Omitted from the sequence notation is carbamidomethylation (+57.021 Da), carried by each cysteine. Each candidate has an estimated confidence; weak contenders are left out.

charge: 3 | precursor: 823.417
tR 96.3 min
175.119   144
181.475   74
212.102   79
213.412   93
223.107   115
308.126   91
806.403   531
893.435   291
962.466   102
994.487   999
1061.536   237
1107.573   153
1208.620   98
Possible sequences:
  KFPPSEEFVAQTITSPELYER	high, 90%
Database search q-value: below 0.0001 | Observed mass: 2467.229 Da
Identified fragments: 175.119: y_1, 806.403: y_6, 893.435: y_7, 994.487: y_8, 1107.573: y_9, 1208.620: y_10, 962.466: b_8, 1061.536: b_9

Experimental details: Sample: Microbacterium sp. Digestion of the proteins employed trypsin. Measured on Q Exactive HF.